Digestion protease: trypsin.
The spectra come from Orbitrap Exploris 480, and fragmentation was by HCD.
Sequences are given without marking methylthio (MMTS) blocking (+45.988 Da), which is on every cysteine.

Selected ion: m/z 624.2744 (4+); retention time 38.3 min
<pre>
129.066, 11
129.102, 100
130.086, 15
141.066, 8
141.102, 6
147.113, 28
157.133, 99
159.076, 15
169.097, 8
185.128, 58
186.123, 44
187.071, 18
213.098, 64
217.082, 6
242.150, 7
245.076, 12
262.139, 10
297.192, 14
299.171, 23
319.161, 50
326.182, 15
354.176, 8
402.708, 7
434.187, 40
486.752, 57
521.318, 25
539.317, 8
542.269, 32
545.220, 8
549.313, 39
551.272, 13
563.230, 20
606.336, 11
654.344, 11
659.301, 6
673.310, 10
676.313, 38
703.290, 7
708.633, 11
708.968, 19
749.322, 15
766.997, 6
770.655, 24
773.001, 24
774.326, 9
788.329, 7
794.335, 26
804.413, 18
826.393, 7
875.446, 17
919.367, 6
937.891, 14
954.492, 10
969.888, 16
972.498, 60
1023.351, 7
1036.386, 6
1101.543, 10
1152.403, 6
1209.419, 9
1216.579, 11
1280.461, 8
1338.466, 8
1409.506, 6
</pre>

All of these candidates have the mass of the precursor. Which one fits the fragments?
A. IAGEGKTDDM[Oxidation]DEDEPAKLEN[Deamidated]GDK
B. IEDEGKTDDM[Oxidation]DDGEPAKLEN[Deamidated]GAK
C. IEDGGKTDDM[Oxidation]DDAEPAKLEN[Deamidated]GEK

Answer A: IAGEGKTDDM[Oxidation]DEDEPAKLEN[Deamidated]GDK. Matches among the b and y ions: 21 for A, 2 for B and 2 for C.

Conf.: 99%
Annotation: internal AG = 129.066, y1-H2O = 129.102, y1-NH3 = 130.086, internal PA-CO = 141.102, y1 = 147.113, a2 = 157.133, internal GE-CO = 159.076, internal PA = 169.097, b2 = 185.128, internal GK = 186.123, internal GE = 187.071, internal TD = 217.082, b3 = 242.150, internal DE = 245.076, y2 = 262.139, internal PAK = 297.192, y3 = 319.161, y7++ = 402.708, y4 = 434.187, y9++ = 486.752, internal PAKLE = 539.317, y10-H2O++ = 542.269, y5-H2O = 545.220, y10++ = 551.272, y5 = 563.230, internal PAKLEN[Deamidated] = 654.344, y12++ = 673.310, y6 = 676.313, y19+++ = 708.633, y19+++ 13C = 708.968, y21+++ = 770.655, y22+++ = 794.335, y7 = 804.413, y8 = 875.446, y16++ = 919.367, y17-CH4SO++ = 937.891, y9-H2O = 954.492, y17++ = 969.888, y9 = 972.498, y10 = 1101.543